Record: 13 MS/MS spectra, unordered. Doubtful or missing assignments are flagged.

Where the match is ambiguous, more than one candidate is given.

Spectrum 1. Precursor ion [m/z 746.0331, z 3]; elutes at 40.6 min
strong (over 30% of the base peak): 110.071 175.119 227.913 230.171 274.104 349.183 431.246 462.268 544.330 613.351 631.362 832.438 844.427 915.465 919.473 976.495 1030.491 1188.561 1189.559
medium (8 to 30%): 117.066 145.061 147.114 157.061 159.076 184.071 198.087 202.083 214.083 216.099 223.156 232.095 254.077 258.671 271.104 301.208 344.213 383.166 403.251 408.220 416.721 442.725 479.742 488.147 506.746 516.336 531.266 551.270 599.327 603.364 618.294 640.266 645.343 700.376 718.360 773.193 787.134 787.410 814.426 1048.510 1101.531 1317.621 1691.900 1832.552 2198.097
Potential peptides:
#1 (tmt)-NSLSNSSGASADAGSTHISSR picked at isotope +1 0.99
Cleavages seen: 18 of 20 | Species: Homo sapiens | Measured neutral mass: 2235.077 Da (M+1 peak) | Order not shown by the fragments: N5-S6
Ions assigned:
110.07	immonium H
117.07	int. SG-28
145.06	int. SG
159.08	int. AS
175.12	y1
184.07	int. SN-18
198.09	int. SGA-18
202.08	int. SN
214.08	int. SSG-18
216.10	int. SGA
230.17	intact tag
232.10	int. SSG
274.10	int. SAD
344.21	b1
349.18	y3
383.17	int. GSTH
403.25	a2
431.25	b2
462.27	y4
506.75	y10-18^2+
516.34	a3
544.33	b3
551.27	y11^2+
599.33	y5
603.36	a4
613.35	b4-18
631.36	b4
700.38	y6
787.41	y7
814.43	b6-18
832.44	b6
844.43	y8
915.47	y9
919.47	b7
976.50	b8
1030.49	y10
1101.53	y11
1188.56	y12
1189.56	y12 iso1

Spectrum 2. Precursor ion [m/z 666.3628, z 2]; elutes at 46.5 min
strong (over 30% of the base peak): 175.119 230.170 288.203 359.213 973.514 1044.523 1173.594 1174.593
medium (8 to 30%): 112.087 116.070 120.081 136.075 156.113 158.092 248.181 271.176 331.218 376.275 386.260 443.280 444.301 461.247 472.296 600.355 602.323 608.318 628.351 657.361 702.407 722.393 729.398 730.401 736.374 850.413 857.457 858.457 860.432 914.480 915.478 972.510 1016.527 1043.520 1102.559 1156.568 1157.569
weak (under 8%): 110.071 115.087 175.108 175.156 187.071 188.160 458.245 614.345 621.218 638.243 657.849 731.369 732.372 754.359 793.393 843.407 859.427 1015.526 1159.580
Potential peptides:
#1 (tmt)-ELQEQGEIR picked at isotope +1 0.99
Cleavages seen: 8 of 8 | Species: Homo sapiens | Measured neutral mass: 1330.711 Da (M+1 peak) | Order not shown by the fragments: none
Ions assigned:
112.09	immonium R-17
158.09	y1-17
175.12	y1
230.17	intact tag
271.18	y2-17
288.20	y2
331.22	a1
359.21	b1
444.30	a2
472.30	b2
600.36	b3
602.32	y5
729.40	b4
730.40	b4 iso1
731.37	y6
732.37	y6 iso1
857.46	b5
858.46	b5 iso1
859.43	y7
860.43	y7 iso1
914.48	b6
915.48	b6 iso1
972.51	y8
973.51	y8 iso1
1015.53	a7
1016.53	a7 iso1
1043.52	b7
1044.52	b7 iso1

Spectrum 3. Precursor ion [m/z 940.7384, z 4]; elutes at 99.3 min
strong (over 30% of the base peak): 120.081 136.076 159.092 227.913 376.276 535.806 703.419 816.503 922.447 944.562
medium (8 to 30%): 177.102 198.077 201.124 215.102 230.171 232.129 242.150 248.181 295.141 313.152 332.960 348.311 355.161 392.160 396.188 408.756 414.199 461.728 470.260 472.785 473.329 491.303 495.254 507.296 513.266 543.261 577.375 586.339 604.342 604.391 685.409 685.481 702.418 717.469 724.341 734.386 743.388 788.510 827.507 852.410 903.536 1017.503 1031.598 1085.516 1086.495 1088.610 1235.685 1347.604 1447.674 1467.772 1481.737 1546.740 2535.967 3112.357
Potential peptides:
#1 (tmt)-TVSSVLQSGFYSLSSLVTVPSSTWPSQTVIC(cam)NV 0.90
Cleavages seen: 9 of 32 | Measured neutral mass: 3758.924 Da | Order not shown by the fragments: T1-V5, Y11-W24, P25-I30, N32-V33
Ions assigned:
120.08	immonium F
136.08	immonium Y
159.09	immonium W
201.12	int. SL
215.10	y2-17
230.17	intact tag
232.13	y2
242.15	int. LQ
295.14	int. PSQ-18
313.15	int. PSQ
392.16	y3
414.20	int. PSQT
513.27	int. PSQTV
586.34	b4-18
685.41	b5-18
703.42	b5
788.51	a6
816.50	b6
944.56	b7
1017.50	y9
1031.60	b8
1088.61	b9
1235.69	b10
1467.77	b12-18

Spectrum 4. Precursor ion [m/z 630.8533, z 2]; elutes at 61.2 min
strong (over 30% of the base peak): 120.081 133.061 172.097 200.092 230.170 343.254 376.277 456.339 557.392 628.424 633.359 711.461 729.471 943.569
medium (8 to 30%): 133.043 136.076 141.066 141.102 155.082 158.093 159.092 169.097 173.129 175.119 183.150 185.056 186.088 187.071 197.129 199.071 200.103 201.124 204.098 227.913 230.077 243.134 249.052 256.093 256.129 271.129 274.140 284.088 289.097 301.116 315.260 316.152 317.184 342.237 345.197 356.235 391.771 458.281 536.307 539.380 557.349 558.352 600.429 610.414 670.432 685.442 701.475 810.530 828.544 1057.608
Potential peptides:
#1 (tmt)-ILTATVDNAN 0.99
Cleavages seen: 9 of 9 | Measured neutral mass: 1259.692 Da | Order not shown by the fragments: none
Ions assigned:
133.06	y1
173.13	int. TV-28
186.09	y2-18
187.07	y2-17
201.12	int. TV
204.10	y2
230.08	int. DN
230.17	intact tag
256.13	int. TAT-18
274.14	int. TAT
301.12	y3-17
315.26	a1
316.15	int. TVD
343.25	b1
456.34	b2
539.38	b3-18
557.39	b3
600.43	a4
610.41	b4-18
628.42	b4
701.48	a5
711.46	b5-18
729.47	b5
810.53	b6-18
828.54	b6
943.57	b7
1057.61	b8

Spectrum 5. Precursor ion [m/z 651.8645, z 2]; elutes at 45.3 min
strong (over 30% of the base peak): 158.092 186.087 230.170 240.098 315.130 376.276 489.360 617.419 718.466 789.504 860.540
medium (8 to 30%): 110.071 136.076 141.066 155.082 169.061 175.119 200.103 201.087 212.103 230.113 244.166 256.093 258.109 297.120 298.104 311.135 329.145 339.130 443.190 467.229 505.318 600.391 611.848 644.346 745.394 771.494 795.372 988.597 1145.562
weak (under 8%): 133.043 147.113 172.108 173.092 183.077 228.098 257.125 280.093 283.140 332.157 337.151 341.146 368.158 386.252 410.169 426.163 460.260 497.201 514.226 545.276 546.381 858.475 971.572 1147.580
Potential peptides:
#1 NAEQAATQLK(tmt) 0.99
Cleavages seen: 8 of 9 | Species: Homo sapiens | Measured neutral mass: 1301.714 Da | Order not shown by the fragments: N1-A2
Ions assigned:
155.08	int. AT-18
158.09	a2
169.06	b2-17
172.11	int. QA-28
173.09	int. AT
183.08	int. AE-18
186.09	b2
200.10	int. QA
201.09	int. AE
212.10	int. TQ-18
230.11	int. TQ
230.17	intact tag
240.10	int. EQ-18
258.11	int. EQ
297.12	b3-18
298.10	b3-17
311.14	int. AEQ-18
315.13	b3
329.15	int. AEQ
376.28	y1
386.25	y5-18^2+
426.16	b4-17
443.19	b4
489.36	y2
497.20	b5-17
514.23	b5
600.39	y3-17
617.42	y3
718.47	y4
771.49	y5-18
789.50	y5
860.54	y6
971.57	y7-17
988.60	y7

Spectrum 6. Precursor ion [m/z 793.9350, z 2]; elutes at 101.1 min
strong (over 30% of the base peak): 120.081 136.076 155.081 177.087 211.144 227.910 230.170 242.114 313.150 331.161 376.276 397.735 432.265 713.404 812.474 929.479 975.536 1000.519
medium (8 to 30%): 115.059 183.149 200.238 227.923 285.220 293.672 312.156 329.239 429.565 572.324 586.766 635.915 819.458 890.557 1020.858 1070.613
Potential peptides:
#1 (tmt)-TTPPSVYPLAPGSA 0.85
Cleavages seen: 6 of 13 | Measured neutral mass: 1585.855 Da | Order not shown by the fragments: T1-T2, P3-S5, P8-A10, P11-G12, S13-A14
Ions assigned:
136.08	immonium Y
177.09	y2
230.17	intact tag
242.11	int. PGS
313.15	y4-18
331.16	y4
432.27	b2
713.40	b5
812.47	b6
975.54	b7

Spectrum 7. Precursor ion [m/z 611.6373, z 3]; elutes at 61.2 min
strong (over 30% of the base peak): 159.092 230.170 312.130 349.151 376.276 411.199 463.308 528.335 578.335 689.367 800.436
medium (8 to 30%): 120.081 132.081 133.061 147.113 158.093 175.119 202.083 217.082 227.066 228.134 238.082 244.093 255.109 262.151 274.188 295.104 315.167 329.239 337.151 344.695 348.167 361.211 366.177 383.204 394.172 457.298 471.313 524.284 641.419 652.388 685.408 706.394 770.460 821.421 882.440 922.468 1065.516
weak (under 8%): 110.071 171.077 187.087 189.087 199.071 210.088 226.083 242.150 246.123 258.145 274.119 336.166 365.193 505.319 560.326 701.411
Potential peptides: none found
Measured neutral mass: 1831.890 Da

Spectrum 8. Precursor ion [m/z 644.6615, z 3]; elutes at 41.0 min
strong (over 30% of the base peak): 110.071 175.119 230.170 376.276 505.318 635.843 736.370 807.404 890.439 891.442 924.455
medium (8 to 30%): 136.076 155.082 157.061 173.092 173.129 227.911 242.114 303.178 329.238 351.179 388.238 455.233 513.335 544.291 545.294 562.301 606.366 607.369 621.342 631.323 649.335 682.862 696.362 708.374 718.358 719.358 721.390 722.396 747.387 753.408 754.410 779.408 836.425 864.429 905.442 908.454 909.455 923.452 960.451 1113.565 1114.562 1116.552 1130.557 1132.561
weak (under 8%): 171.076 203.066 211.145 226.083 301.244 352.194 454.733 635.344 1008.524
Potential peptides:
#1 (tmt)-GTSSSSATVSDDTEK(tmt) picked at isotope +2 0.99
Cleavages seen: 12 of 14 | Species: Homo sapiens | Measured neutral mass: 1930.963 Da (M+2 peak) | Order not shown by the fragments: G1-T2
Ions assigned:
230.17	intact tag
352.19	y4-18^2+
376.28	y1
388.24	b2
505.32	y2
544.29	b4-18
545.29	b4-18 iso1
562.30	b4
606.37	y3
607.37	y3 iso1
621.34	a5
631.32	b5-18
649.34	b5
708.37	a6
718.36	b6-18
719.36	b6-18 iso1
721.39	y4
722.40	y4 iso1
736.37	b6
779.41	a7
807.40	b7
836.43	y5
890.44	b8-18
891.44	b8-18 iso1
905.44	y6-18
908.45	b8
909.46	b8 iso1
923.45	y6
924.46	y6 iso1

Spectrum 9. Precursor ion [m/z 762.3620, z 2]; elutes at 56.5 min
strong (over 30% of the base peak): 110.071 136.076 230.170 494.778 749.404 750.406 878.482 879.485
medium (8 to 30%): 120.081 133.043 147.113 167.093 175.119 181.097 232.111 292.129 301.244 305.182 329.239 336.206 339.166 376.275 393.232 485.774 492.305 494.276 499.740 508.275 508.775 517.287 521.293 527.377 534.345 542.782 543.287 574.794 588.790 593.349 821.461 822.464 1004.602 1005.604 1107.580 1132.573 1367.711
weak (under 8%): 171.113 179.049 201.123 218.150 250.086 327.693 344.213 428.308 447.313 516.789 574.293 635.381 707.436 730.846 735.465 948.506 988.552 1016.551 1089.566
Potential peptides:
#1 (tmt)-VYTLDGHC(cam)VAC(cam) 0.85
Cleavages seen: 8 of 10 | Species: Homo sapiens | Measured neutral mass: 1522.709 Da | Order not shown by the fragments: L4-D5, C8-V9
Ions assigned:
110.07	immonium H
133.04	immonium C(cam)
136.08	immonium Y
179.05	y1
230.17	intact tag
250.09	y2
301.24	a1
329.24	b1
492.31	b2
508.28	b7^2+
593.35	b3
821.46	b5
878.48	b6

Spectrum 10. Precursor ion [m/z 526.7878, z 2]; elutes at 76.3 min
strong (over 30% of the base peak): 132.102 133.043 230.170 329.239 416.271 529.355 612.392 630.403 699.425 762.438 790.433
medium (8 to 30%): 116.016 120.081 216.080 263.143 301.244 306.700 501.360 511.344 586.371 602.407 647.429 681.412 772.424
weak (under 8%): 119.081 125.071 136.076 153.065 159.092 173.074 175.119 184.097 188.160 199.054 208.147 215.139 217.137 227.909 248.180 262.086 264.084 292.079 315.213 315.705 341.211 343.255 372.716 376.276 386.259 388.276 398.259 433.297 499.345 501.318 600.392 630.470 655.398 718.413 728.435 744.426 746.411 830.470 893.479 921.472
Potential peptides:
#1 (tmt)-VSLTC(cam)MI 0.99
Cleavages seen: 6 of 6 | Measured neutral mass: 1051.561 Da | Order not shown by the fragments: none
Ions assigned:
132.10	y1
133.04	immonium C(cam)
215.14	int. LT
230.17	intact tag
262.09	int. TC(cam)
263.14	y2
264.08	int. C(cam)M-28
292.08	int. C(cam)M
301.24	a1
329.24	b1
388.28	a2
398.26	b2-18
416.27	b2
501.36	a3
511.34	b3-18
529.36	b3
602.41	a4
612.39	b4-18
630.40	b4
762.44	a5
772.42	b5-18
790.43	b5
893.48	a6
921.47	b6

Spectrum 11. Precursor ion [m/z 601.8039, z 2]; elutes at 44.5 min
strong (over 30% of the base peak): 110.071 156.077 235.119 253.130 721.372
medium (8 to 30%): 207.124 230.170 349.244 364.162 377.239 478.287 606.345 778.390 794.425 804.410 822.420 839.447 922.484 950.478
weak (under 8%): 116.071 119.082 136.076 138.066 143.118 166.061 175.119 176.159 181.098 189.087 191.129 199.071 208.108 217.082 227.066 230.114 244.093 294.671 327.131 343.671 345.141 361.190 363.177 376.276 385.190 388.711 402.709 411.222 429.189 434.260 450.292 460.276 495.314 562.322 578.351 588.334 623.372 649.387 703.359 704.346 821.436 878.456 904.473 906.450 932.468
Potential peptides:
#1 (tmt)-FTQDTQPH 0.99
Cleavages seen: 7 of 7 | Species: Homo sapiens | Measured neutral mass: 1201.593 Da | Order not shown by the fragments: none
Ions assigned:
110.07	immonium H
138.07	y1-18
156.08	y1
189.09	int. DT-28
199.07	int. DT-18
217.08	int. DT
230.11	int. TQ
230.17	intact tag
235.12	y2-18
244.09	int. QD
253.13	y2
327.13	int. TQD-18
345.14	int. TQD
349.24	a1
363.18	y3-18
364.16	y3-17
377.24	b1
450.29	a2
460.28	b2-18
478.29	b2
578.35	a3
588.33	b3-18
606.35	b3
703.36	b4-18
704.35	b4-17
721.37	b4
794.43	a5
804.41	b5-18
822.42	b5
922.48	a6
932.47	b6-18
950.48	b6

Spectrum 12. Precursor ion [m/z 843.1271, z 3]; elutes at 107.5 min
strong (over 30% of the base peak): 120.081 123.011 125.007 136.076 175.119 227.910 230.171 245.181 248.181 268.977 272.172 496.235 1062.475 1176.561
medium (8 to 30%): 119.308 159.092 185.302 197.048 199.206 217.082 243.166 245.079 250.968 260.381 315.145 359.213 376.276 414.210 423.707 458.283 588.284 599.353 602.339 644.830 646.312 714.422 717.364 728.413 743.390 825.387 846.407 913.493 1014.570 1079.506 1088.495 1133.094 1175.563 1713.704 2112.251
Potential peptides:
#1 (tmt)-DLGSDETDLILLVWQVVEPR picked at isotope +1 0.99
Cleavages seen: 10 of 19 | Species: Homo sapiens | Measured neutral mass: 2526.359 Da (M+1 peak) | Order not shown by the fragments: D1-L2, G3-S4, T7-D8, I10-V13, W14-Q15, V16-E18
Ions assigned:
159.09	immonium W
175.12	y1
230.17	intact tag
272.17	y2
458.28	b2
599.35	y5
602.34	b4
717.36	b5
846.41	b6
913.49	y7
1062.48	b8
1175.56	b9
1176.56	b9 iso1

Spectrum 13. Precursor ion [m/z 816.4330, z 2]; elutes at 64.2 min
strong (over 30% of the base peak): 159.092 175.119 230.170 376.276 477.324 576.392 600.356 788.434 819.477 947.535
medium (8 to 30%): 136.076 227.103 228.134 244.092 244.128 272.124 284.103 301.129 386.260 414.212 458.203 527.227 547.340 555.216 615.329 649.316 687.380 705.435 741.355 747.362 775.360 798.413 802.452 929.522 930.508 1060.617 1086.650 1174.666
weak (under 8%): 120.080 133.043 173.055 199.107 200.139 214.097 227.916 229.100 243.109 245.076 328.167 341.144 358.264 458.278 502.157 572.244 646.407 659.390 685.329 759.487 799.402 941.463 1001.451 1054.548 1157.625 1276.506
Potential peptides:
#1 DGVWNLQNEVTK(tmt) 0.99
Cleavages seen: 10 of 11 | Species: Homo sapiens | Measured neutral mass: 1630.851 Da | Order not shown by the fragments: D1-G2
Ions assigned:
159.09	immonium W
173.06	b2
200.14	int. NL-28
228.13	int. NL
230.17	intact tag
243.11	int. QN
244.09	int. NE
244.13	a3
272.12	b3
301.13	int. WN
358.26	y1-18
376.28	y1
414.21	int. WNL
458.20	b4
477.32	y2
555.22	b5-17
572.24	b5
576.39	y3
685.33	b6
705.44	y4
802.45	y5-17
819.48	y5
929.52	y6-18
930.51	y6-17
947.54	y6
1060.62	y7
1174.67	y8

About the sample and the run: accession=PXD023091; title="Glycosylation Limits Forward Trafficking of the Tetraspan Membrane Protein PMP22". The sample originates from Homo sapiens. HEK293 cells transfected with myc-PMP22 variants; anti-myc co-IP from CHAPS lysates, chloroform/methanol precipitation, trypsin digestion, TMT 6-plex labelling; MudPIT LC-MS/MS on Q Exactive HF or Exploris 480, DDA HCD. Sample details: strain: HEK293; material: cell lysate; treatment: anti-myc co-immunoprecipitation (PMP22 bait); extract: anti-myc immunoprecipitate; method: TMT 6-plex, MudPIT LC-MS/MS. Peptides were produced with trypsin as the protease. Fragmentation was carried out by HCD.